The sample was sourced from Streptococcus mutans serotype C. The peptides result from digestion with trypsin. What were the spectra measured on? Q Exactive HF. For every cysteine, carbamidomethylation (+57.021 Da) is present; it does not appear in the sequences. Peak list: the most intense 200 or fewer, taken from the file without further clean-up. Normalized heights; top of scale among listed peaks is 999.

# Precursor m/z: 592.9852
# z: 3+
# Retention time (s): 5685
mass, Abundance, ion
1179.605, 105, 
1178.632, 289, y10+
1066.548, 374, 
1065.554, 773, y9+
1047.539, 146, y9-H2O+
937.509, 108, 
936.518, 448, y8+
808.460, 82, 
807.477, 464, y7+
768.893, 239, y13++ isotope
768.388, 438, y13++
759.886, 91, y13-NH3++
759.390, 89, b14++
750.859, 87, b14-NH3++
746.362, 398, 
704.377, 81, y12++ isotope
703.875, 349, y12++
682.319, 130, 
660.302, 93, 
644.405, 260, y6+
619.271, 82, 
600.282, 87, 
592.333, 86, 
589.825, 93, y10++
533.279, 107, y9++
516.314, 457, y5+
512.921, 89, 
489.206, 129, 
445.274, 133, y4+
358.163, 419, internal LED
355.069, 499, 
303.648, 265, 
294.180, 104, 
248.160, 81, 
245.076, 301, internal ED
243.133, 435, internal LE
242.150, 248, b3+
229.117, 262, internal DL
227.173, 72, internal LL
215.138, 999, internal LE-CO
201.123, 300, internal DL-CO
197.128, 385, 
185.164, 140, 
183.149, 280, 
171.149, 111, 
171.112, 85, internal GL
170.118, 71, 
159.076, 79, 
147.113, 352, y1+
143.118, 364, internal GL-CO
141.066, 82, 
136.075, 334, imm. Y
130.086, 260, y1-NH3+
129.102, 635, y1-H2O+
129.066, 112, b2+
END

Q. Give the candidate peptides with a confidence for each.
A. AGLEDLLEEYKAGQLK
Probability: 99%
Could also be: -

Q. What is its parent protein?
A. Argininosuccinate lyase (argH, Q8DVX5), residues 65 to 80.

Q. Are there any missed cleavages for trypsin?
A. Uncut after K11; total 1.

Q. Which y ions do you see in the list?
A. y1, y4, y5, y6, y7, y8, y9, y10, y12 and y13.

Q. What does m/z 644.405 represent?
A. The signal at m/z 644.405 is annotated y6+: the last 6 residues (KAGQLK), charge 1+.